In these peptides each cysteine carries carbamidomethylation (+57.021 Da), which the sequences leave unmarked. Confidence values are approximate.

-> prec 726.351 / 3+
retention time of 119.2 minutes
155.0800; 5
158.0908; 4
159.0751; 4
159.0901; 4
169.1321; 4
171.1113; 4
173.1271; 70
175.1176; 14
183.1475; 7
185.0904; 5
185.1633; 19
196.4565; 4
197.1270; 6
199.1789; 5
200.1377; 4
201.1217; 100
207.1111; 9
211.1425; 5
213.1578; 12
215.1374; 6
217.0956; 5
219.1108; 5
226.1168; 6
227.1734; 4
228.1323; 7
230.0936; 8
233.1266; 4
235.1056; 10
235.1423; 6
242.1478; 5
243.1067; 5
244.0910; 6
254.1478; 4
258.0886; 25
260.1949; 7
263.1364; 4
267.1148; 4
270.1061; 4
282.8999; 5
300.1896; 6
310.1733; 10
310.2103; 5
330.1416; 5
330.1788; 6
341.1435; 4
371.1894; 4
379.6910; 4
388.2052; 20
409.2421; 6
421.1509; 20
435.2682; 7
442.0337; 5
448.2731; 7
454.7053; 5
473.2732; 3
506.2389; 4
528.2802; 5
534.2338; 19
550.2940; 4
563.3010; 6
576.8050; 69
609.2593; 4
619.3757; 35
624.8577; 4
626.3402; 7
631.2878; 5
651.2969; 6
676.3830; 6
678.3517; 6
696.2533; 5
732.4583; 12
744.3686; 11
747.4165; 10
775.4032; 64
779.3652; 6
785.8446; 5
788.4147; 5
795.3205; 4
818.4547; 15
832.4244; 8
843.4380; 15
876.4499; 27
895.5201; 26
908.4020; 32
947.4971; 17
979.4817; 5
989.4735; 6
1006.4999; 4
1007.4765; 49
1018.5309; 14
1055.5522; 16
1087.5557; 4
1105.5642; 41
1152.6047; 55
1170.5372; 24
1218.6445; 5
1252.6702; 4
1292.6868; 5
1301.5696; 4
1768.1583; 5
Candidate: VIGEHGDAEVYMTPQDFIR
Est. probability: 0.99
PTMs: none | Calculated monoisotopic mass: 2176.0259 Da | Backbone bonds with an ion: 11 of 18 | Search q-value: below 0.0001 | Organism: Sparus aurata | Neutral mass: 2176.031 Da | Stretches of unproven order: V1-I2, G3-A8, F17-I18
Assigned peaks: [(158.0908, "y1-NH3"), (175.1176, "y1"), (185.1633, "a2"), (213.1578, "b2"), (244.0910, "int(GDA)"), (341.1435, "int(PQD)"), (379.6910, "y6-NH3 2+"), (388.2052, "y6 2+"), (435.2682, "y3"), (454.7053, "b9 2+"), (550.2940, "y4"), (678.3517, "y5"), (775.4032, "y6"), (779.3652, "b8"), (876.4499, "y7"), (908.4020, "b9"), (979.4817, "a10"), (1007.4765, "b10"), (1170.5372, "b11"), (1301.5696, "b12")]

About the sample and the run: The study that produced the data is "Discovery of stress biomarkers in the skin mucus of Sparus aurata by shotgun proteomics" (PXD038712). organism=Sparus aurata. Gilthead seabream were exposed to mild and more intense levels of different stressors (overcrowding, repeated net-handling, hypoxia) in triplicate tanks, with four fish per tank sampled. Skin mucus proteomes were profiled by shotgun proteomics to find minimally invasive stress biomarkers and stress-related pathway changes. Sample conditions: material: skin mucus; treatment: repeated net-handling. Protease for the digest: trypsin. MS used: Q Exactive.